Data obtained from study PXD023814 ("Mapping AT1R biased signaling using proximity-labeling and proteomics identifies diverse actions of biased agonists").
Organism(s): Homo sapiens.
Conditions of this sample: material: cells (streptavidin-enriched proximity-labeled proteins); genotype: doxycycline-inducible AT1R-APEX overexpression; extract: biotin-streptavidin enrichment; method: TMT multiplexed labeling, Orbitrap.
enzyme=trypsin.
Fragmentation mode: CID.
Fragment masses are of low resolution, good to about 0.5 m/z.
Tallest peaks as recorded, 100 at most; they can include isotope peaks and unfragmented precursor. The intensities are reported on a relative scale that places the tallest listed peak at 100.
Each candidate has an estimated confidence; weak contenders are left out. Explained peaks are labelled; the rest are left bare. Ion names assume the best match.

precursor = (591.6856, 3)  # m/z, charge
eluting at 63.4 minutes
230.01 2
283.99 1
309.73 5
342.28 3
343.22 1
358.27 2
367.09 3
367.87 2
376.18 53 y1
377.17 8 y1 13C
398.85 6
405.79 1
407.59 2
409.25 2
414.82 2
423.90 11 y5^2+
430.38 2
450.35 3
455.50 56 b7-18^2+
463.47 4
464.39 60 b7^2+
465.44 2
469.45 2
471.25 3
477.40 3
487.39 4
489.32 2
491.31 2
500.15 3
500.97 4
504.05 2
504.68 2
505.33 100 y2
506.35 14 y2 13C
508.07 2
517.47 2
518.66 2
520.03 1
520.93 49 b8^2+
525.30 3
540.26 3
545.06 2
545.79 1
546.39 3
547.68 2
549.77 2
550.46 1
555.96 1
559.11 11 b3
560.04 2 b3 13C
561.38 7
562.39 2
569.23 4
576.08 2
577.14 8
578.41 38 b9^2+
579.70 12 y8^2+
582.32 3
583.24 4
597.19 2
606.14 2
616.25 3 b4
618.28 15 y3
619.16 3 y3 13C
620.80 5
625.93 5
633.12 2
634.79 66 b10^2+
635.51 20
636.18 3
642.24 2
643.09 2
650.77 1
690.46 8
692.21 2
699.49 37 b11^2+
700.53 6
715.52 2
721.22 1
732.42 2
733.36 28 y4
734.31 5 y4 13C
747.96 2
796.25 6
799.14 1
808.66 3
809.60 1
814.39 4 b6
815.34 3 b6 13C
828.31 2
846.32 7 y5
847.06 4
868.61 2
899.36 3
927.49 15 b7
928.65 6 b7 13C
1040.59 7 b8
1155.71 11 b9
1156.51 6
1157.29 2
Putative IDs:
#1 [+229.1629]-SLEGPTILDIEK[+229.1629] | very strong, 99%
Modified residues: a TMT 6/10/11-plex tag on the N-terminus and a TMT 6/10/11-plex tag on K12
Formula: C74[13C]8H139N15[15N]2O25
Bond coverage: 8 of 11
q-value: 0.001
Source protein: Cytoplasmic FMR1-interacting protein 1 (CYFIP1, Q7L576)
Species: Homo sapiens
Observed mass: 1772.035 Da
Termini: one end was not made by the enzyme